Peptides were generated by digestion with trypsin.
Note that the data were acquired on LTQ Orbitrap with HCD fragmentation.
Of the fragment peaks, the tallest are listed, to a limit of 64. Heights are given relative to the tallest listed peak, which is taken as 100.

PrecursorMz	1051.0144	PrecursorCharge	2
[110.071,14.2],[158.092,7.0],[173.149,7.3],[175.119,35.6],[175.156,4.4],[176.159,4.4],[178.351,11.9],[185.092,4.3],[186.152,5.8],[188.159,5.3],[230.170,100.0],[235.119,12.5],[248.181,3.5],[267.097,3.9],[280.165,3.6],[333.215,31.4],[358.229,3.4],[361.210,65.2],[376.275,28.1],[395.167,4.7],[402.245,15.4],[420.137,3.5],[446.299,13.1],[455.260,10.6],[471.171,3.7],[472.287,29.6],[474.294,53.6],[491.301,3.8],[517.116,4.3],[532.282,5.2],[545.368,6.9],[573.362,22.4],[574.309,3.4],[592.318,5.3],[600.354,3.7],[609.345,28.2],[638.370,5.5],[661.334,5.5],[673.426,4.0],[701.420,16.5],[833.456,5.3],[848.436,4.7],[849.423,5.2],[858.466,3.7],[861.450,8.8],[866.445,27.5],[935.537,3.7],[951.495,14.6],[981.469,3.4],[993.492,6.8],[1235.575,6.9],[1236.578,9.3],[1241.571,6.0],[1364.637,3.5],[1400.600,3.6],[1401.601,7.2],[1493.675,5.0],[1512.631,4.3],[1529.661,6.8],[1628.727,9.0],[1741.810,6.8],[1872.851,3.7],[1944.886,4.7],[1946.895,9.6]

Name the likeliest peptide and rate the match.
[+229.1629]-MLVQC[+57.0215]MQDQEHPSIR (very high)

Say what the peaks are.
- imm. H, 110.071
- y1-NH3, 158.092
- y1, 175.119
- internal PS, 185.092
- intact tag, 230.170
- internal HP, 235.119
- a1, 333.215
- b1, 361.210
- internal QEH, 395.167
- internal QC[+57.0215]M, 420.137
- a2, 446.299
- y4-NH3, 455.260
- y4, 472.287
- b2, 474.294
- a3, 545.368
- b3, 573.362
- y5-NH3, 592.318
- y5, 609.345
- a4, 673.426
- b4, 701.420
- a5, 833.456
- y7-H2O, 848.436
- y7-NH3, 849.423
- b5, 861.450
- y7, 866.445
- y8, 981.469
- b8, 1235.575
- b8 13C, 1236.578
- y11, 1400.600

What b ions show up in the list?
b1, b2, b3, b4, b5 and b8.